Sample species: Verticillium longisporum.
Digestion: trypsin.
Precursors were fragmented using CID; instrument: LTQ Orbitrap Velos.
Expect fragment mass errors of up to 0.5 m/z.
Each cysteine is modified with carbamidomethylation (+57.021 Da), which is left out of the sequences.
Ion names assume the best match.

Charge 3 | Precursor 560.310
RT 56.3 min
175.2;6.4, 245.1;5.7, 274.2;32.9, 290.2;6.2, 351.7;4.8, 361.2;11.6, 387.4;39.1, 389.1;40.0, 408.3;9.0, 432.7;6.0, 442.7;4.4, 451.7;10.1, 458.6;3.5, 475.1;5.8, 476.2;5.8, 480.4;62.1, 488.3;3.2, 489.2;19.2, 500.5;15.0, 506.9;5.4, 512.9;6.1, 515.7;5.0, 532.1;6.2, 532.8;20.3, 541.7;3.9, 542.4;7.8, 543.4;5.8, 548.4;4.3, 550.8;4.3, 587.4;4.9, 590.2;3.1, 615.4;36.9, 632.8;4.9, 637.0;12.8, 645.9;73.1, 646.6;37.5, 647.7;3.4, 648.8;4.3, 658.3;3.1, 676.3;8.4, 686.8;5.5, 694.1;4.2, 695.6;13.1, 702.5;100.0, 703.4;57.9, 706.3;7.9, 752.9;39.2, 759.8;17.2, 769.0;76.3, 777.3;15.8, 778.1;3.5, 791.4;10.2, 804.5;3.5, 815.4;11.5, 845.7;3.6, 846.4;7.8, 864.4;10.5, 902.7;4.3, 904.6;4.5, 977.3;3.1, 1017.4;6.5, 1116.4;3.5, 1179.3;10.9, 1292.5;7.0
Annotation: y_1 (175.2); y_2 (274.2); y_3 (387.4); y_4 (500.5); y_5 (615.4); y_6 (702.5); y_6++ (351.7); y_7 (815.4); y_7++ (408.3); y_8 (902.7); y_8++ (451.7); y_10++ (515.7); y_12++ (645.9); y_13++ (695.6); y_14++ (769.0); y_15++ (804.5); b_3 (290.2); b_7 (706.3); b_8 (777.3); b_9 (864.4); b_9++ (432.7); b_10++ (489.2); b_11++ (532.8); b_12 (1179.3); b_12++ (590.2); b_13 (1292.5); b_15++ (752.9); y_12-H2O++ (637.0); b_9-H2O (846.4); b_10-H2O++ (480.4); a_4 (361.2); b_4 or b_8++ (389.1); b_8 iso1 (778.1)
Candidate: AAFVPYGASISDLIVR (confidence 99%)
Modified residues: none
Chemical formula: C78H123N19O22
Explained intensity: 74%
Cleavages seen: 14 of 15
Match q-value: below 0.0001
Measured neutral mass: 1677.908 Da
Order taken from the database: P5-Y6